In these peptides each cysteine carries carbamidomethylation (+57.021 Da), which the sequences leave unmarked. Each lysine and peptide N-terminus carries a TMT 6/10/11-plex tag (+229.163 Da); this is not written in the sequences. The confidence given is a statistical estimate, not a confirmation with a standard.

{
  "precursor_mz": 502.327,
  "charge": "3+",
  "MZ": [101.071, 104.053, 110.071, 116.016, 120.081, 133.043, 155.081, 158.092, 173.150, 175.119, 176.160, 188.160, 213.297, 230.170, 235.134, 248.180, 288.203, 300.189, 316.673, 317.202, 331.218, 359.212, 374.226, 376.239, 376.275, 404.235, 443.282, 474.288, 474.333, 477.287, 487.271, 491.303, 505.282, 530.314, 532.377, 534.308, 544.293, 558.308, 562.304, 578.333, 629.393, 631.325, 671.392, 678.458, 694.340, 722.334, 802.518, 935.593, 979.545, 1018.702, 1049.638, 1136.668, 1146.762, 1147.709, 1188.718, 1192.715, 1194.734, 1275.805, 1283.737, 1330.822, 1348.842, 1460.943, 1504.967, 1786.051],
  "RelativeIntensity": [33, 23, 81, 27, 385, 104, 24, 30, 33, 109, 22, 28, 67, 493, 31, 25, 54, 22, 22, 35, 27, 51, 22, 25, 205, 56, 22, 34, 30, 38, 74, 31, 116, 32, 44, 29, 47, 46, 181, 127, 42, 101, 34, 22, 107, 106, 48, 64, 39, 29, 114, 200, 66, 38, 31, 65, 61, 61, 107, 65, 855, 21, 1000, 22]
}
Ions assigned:
y1 +K 376.28
y4 2+ +ITK 474.33
y5 +A 1018.70
y6 +Q 1146.76
b1 +E 359.21
b2 +Q 487.27
b3 +A 558.31
b4 +I 671.39
a1 331.22
a3 530.31
prec 1504.97
imm. Q 101.07
cleaved tag 230.17
Best candidate: EQAITKK (confidence 90%)
Mods: only the fixed ones; Molecular formula: C59[13C]12H124N13[15N]3O18; Intensity explained: 34%; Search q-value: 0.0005; Species: Homo sapiens; Precursor neutral mass: 1503.959 Da

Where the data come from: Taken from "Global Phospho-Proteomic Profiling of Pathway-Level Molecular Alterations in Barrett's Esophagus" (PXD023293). The material is from Homo sapiens. Recorded for this sample: material: esophageal biopsy; multiplexed: Barrett's esophagus, paired adjacent normal and non-Barrett's control biopsies. The enzyme used for digestion was trypsin. Instrument = Q Exactive HF-X. Note that fragments of known charge are reported as if singly charged.